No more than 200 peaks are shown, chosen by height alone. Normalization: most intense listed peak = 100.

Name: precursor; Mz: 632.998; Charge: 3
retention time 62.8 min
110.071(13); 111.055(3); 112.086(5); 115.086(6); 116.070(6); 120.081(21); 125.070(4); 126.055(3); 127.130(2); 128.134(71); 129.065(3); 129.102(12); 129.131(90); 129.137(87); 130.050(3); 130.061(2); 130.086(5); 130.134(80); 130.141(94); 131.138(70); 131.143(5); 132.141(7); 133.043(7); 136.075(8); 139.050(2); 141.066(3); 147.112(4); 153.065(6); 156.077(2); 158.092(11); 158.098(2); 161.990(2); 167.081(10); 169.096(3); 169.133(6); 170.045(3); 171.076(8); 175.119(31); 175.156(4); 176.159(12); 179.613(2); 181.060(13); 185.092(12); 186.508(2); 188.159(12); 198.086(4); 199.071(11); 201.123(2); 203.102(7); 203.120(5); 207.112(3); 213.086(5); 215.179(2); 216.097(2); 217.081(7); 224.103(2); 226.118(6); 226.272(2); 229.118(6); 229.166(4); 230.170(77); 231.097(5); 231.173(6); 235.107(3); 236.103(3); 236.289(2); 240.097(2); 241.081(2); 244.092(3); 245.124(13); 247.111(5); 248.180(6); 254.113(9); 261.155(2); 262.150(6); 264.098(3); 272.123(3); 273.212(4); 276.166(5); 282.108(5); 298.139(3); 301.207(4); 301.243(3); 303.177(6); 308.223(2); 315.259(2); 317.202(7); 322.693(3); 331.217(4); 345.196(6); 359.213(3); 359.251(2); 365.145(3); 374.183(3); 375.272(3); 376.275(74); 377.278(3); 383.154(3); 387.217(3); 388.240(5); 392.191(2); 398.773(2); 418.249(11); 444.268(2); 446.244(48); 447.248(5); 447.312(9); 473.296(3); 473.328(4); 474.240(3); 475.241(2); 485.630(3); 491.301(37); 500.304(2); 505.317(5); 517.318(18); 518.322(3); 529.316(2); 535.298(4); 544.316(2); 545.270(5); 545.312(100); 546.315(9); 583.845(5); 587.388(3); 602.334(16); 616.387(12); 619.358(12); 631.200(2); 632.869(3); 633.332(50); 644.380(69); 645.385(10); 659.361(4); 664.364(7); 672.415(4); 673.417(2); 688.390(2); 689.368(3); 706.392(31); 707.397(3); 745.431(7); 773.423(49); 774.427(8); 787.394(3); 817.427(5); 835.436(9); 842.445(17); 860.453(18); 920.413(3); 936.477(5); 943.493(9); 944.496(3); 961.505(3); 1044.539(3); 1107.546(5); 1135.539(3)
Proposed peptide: (tmt)-SEVVESTTESQDK(tmt)
Estimated confidence: 99%
Chemical formula: C73[13C]8H135N17[15N]2O32
Theoretical neutral mass: 1895.9730 Da
Bond coverage: 12 of 12
From protein: Telomere-associated protein RIF1 (RIF1, Q5UIP0)
Observed mass: 1895.972 Da
Order taken from the database: none
Peak labels: 127.130 is reporter, 128.134 is reporter, 129.131 is reporter, 129.137 is reporter, 130.134 is reporter, 130.141 is reporter, 131.138 is reporter, 131.143 is reporter, 132.141 is reporter isotope, 185.092 is internal-TT-18, 198.086 is internal-SQ-18, 199.071 is internal-ES-18, 201.123 is internal-EV-28, 203.102 is internal-TT, 213.086 is internal-TE-18, 216.097 is internal-SQ, 217.081 is internal-ES, 229.118 is internal-EV, 230.170 is tag ion, 231.097 is internal-TE, 231.173 is tag ion isotope, 244.092 is internal-QD, 317.202 is b1, 359.251 is y1-17, 376.275 is y1, 377.278 is y1 isotope, 418.249 is a2, 446.244 is b2, 447.248 is b2 isotope, 473.296 is y2-18, 491.301 is y2, 517.318 is a3, 518.322 is a3 isotope, 545.312 is b3, 546.315 is b3 isotope, 602.334 is y3-17, 616.387 is a4, 619.358 is y3, 644.380 is b4, 645.385 is b4 isotope, 689.368 is y4-17, 706.392 is y4, 707.397 is y4 isotope, 745.431 is a5, 773.423 is b5, 774.427 is b5 isotope, 817.427 is y5-18, 835.436 is y5, 842.445 is b6-18, 860.453 is b6, 936.477 is y6, 943.493 is b7-18, 944.496 is b7-18 isotope, 961.505 is b7, 1044.539 is b8-18

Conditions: Source organism: Homo sapiens. Sample details: strain: KKU-100; material: biliary tract cancer cells; extract: whole proteome. Protein cleavage by trypsin. Instrument | Q Exactive.